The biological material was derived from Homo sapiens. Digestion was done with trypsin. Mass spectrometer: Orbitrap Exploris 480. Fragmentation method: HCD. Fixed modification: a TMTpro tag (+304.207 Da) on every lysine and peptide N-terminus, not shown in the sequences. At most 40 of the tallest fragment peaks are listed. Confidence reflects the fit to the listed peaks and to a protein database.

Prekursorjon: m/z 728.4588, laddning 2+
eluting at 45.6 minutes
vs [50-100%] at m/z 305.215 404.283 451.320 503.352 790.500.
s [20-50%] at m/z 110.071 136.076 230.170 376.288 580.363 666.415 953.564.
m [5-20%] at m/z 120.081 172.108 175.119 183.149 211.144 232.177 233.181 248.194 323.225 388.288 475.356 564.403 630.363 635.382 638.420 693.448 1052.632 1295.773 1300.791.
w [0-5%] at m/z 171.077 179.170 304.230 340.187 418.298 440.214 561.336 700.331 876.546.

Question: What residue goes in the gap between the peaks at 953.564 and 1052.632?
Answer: The gap equals 99.068 and corresponds to valine (V), which has a residue mass of 99.068.

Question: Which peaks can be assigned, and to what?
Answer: y1 = 451.320; y2 = 580.363; y3 = 693.448; y4 = 790.500; y5 = 953.564; y6 = 1052.632; b1 = 404.283; b2 = 503.352; b3 = 666.415; b5 = 876.546; a1 = 376.288; a2 = 475.356; a3 = 638.420; internal-PL-CO = 183.149; internal-PL = 211.144; internal-PLE = 340.187; Y immonium = 136.076; tag ion = 305.215

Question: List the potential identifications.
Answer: VVYPLEK (prob. 99%)

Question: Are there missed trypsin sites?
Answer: No missed sites.

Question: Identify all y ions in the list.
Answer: y1, y2, y3, y4, y5 and y6.

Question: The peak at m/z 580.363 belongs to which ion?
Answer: The ion y2 accounts for m/z 580.363: the last 2 residues (EK), charge 1+.

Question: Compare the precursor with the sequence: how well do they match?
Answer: Since the calculated m/z is 728.4570, the error works out to +2.5 ppm.